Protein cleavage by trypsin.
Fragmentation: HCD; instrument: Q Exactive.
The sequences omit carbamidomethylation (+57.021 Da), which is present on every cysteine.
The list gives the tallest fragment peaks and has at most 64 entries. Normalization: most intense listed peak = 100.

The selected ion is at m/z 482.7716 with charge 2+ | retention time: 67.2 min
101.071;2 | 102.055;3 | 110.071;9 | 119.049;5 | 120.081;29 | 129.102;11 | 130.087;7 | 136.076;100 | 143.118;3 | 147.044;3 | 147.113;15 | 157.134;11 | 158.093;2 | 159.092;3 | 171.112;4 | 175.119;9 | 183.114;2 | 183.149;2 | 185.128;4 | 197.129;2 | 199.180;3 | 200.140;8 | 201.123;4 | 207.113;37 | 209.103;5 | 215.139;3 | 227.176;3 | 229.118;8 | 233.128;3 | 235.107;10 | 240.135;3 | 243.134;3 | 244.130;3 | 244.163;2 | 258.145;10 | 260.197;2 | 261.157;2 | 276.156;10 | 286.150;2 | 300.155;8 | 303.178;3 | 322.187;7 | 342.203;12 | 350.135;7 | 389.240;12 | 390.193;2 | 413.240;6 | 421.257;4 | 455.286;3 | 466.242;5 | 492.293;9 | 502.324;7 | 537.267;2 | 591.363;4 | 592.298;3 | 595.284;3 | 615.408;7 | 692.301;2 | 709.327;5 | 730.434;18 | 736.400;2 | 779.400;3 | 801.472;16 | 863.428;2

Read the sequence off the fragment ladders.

With a charge of 2+, the precursor at m/z 482.7716 amounts to 963.529 Da as a neutral molecule.

y ladder as read from the C-terminus, with water plus a proton (19.018) as the base:
y1 147.113: +128.095 = K
y2 276.156: +129.043 = E
y3 389.240: +113.084 = L/I
y4 502.324: +113.084 = L/I
y5 615.408: +113.084 = L/I
y6 730.434: +115.026 = D
y7 801.472: +71.038 = A
Last y ion to whole peptide (MH+): 163.06 = Y

Beginning at a proton (1.007), read the b ions from the N-terminus:
b2 235.107: +234.100 = tentatively A + Y, or F + S, or H + P, order unknown
b3 350.135: +115.028 = D

matched_peptide = YADLLLEK; calculated_mass = 963.528 Da. The ladders do not distinguish L from I.

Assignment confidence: confident
Annotated peaks:
* 136.076 = immonium Y
* 207.113 = a2
* 730.434 = y6
* 801.472 = y7
* 147.113 = y1
* 389.240 = y3
* 342.203 = DLL internal
* 129.102 = y1-H2O
* 276.156 = y2
* 258.145 = y2-H2O
* 235.107 = b2
* 300.155 = ADL internal
* 229.118 = DL internal
* 350.135 = b3
* 502.324 = y4
* 130.087 = y1-NH3
* 615.408 = y5
* 413.240 = ADLL internal
* 201.123 = DL-CO internal
* 227.176 = LL internal
* 102.055 = immonium E
* 243.134 = LE internal
* 199.180 = LL-CO internal
* 455.286 = DLLL internal
* 215.139 = LE-CO internal
Likely co-fragmented peptide: AHLVAVFNEYQR/3 at m/z 482.92, with y1 175.119, b2 209.103, y2 303.178, b3 322.187, b4 421.257, y3 466.242, b5 492.293, b6 591.363, y4 595.284, y5 709.327